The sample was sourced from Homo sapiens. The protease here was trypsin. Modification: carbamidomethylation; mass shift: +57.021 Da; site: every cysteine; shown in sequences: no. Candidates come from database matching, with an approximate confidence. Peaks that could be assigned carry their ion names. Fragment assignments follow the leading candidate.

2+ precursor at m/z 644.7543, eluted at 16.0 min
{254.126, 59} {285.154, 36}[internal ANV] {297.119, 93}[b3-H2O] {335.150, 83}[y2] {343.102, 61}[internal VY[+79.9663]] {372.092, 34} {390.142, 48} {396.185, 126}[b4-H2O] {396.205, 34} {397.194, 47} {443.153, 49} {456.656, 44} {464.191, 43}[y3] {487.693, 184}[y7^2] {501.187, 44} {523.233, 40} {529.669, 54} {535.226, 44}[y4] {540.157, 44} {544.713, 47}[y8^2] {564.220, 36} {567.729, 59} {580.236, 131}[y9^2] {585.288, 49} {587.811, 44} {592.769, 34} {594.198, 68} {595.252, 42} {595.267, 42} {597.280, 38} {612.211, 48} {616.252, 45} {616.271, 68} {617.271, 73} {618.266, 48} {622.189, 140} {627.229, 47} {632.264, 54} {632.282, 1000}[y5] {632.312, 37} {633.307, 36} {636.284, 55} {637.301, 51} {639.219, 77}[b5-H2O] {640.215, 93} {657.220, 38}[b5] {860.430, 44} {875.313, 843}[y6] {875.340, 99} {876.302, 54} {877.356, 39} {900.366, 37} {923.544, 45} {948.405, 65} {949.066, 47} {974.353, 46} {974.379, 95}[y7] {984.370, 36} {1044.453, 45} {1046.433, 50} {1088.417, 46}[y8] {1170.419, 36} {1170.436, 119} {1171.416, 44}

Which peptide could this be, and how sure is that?
EANVY[+79.9663]PAECR [99%]

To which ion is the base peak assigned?
At m/z 632.282 the ion is y5, which denotes the last 5 residues (PAECR), charge 1+.